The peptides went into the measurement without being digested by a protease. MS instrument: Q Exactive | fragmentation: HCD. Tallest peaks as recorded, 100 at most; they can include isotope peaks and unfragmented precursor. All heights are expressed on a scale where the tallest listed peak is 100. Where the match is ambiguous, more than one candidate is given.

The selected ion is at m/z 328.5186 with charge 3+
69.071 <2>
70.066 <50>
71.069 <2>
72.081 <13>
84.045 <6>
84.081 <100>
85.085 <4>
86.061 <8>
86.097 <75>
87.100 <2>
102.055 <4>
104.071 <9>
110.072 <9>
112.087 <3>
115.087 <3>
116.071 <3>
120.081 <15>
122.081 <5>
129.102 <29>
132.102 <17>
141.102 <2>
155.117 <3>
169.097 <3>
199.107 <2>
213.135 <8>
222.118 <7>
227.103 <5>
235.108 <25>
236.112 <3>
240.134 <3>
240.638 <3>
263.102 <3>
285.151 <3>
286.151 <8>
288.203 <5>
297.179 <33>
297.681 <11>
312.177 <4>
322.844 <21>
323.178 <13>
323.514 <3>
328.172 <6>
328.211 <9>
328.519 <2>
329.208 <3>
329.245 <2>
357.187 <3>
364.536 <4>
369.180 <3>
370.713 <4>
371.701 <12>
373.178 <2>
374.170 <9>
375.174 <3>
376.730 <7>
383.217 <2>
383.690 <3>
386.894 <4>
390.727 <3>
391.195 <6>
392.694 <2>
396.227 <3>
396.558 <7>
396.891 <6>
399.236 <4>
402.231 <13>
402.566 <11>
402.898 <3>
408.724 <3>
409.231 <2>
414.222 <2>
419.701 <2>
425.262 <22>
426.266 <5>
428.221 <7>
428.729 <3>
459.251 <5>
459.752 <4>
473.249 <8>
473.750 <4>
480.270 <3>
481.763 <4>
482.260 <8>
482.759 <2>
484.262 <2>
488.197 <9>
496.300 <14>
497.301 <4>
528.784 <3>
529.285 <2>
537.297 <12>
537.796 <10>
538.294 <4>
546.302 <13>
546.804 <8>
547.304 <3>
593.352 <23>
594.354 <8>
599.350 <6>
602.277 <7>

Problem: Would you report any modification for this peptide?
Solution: No, none.

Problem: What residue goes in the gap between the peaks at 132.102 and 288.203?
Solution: The difference is 156.101, which corresponds to arginine (R), residue mass 156.101.

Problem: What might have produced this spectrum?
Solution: KDFPAHRI
Confidence: near certain, 99%
Not ruled out: none

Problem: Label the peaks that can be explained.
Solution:
y1: 132.102
y2: 288.203
y3: 425.262
y3^2+: 213.135
y4: 496.300
y5: 593.352
y5^2+: 297.179
y6^2+: 370.713
b3: 391.195
b2-NH3: 227.103
b3-NH3: 374.170
precursor-NH3^3+: 322.844
precursor^3+: 328.519
PA-CO internal: 141.102
PA internal: 169.097
DF-CO internal: 235.108
DF internal: 263.102
Imm-P: 70.066
Imm-K-NH3: 84.081
Imm-L/I: 86.097
Imm-H: 110.072
Imm-R-NH3: 112.087
Imm-F: 120.081
Imm-P isotope: 71.069
Imm-K-NH3 isotope: 85.085
Imm-L/I isotope: 87.100
DF-CO internal isotope: 236.112
y5^2+ isotope: 297.681
precursor-NH3^3+ isotope: 323.178
precursor-NH3^3+ 2nd isotope: 323.514
b3-NH3 isotope: 375.174
y3 isotope: 426.266
y4 isotope: 497.301
y5 isotope: 594.354

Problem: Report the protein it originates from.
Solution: Kelch-like protein 12 (KLHL12, Q53G59), residues 42 to 49.

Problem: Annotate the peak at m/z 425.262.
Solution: That peak, m/z 425.262, is y3: the last 3 residues (HRI), charge 1+.